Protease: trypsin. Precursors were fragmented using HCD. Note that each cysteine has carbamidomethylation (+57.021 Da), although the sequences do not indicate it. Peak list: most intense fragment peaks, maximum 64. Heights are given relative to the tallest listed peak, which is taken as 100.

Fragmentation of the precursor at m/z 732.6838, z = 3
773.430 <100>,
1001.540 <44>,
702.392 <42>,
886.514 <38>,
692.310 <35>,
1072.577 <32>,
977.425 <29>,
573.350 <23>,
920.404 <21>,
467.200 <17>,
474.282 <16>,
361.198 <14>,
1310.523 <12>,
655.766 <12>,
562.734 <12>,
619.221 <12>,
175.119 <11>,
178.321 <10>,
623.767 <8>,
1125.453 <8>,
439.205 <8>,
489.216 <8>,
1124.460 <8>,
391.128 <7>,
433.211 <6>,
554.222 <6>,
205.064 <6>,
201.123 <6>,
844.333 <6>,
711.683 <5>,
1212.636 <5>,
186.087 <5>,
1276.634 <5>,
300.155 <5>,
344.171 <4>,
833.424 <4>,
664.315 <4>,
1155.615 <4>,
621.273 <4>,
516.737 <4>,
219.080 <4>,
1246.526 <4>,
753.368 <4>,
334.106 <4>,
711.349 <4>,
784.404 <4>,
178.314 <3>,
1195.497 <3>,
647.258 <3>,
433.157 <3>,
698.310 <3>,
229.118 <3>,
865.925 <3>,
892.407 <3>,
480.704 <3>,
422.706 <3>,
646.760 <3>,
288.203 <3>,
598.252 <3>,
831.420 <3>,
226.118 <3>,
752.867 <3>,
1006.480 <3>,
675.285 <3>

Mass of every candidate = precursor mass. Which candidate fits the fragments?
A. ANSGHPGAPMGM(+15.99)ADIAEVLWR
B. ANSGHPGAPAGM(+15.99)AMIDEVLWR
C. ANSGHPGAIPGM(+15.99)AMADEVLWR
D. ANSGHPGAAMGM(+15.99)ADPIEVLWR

Answer: A, ANSGHPGAPMGM(+15.99)ADIAEVLWR. b and y ions matched: 24 for A, 10 for B, 10 for C and 10 for D.

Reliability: 0.99
Annotated peaks:
mz,ion
773.430,y6
1001.540,y8
702.392,y5
886.514,y7
692.310,b8
1072.577,y9
977.425,b11
573.350,y4
920.404,b10
467.200,b5
474.282,y3
361.198,y2
1310.523,b14
655.766,b14^2+
562.734,b12^2+
619.221,internal PMGM(+15.99)AD
175.119,y1
439.205,a5
489.216,b11^2+
1124.460,b12
391.128,internal GM(+15.99)AD
554.222,b12-17^2+
205.064,internal GM(+15.99)
201.123,internal DI-28
711.683,precursor-64^3+ M+1
1212.636,y11-64
186.087,b2
1276.634,y11
300.155,internal ADI
344.171,y2-17
664.315,a8
1155.615,y10-64
621.273,b7
219.080,internal M(+15.99)A
1246.526,b14-64
753.368,y13^2+ M+1
334.106,internal M(+15.99)AD
711.349,precursor-64^3+
1195.497,b13
647.258,b14-17^2+
433.157,internal PMGM(+15.99)
229.118,internal DI
892.407,a10
480.704,b11-17^2+
646.760,b14-18^2+
598.252,b13^2+
226.118,internal PGA
752.867,y13^2+
675.285,b8-17